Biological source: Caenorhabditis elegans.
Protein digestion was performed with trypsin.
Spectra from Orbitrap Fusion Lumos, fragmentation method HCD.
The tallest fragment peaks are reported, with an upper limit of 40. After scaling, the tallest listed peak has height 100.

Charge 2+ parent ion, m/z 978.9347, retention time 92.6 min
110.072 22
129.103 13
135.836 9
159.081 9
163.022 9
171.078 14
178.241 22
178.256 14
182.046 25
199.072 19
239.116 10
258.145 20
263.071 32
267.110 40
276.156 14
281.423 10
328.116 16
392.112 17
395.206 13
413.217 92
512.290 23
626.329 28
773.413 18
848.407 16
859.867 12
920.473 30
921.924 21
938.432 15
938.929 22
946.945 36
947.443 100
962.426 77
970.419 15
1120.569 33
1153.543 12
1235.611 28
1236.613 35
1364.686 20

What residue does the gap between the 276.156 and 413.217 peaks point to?
The match is histidine (H): gap 137.061, residue mass 137.059.

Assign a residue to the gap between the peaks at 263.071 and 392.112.
Here the gap is 129.041, a match for glutamate (E) with its residue mass of 129.043.

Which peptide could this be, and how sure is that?
DM[+15.9949]ESDKDSLFFNVHEK (prob. 99%)

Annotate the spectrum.
m/z 110.072: Imm-H
m/z 129.103: y1-H2O
m/z 199.072: b2-CH4SO
m/z 258.145: y2-H2O
m/z 263.071: b2
m/z 276.156: y2
m/z 328.116: b3-CH4SO
m/z 392.112: b3
m/z 395.206: y3-H2O
m/z 413.217: y3
m/z 512.290: y4
m/z 626.329: y5
m/z 920.473: y7
m/z 946.945: precursor-CH4SO^2
m/z 970.419: precursor-NH3^2
m/z 1120.569: y9
m/z 1235.611: y10
m/z 1236.613: y10 13C

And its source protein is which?
Vitellogenin-3 (vit-3, Q9N4J2), residues 161 to 176; it is shared, with other genes numbering 2.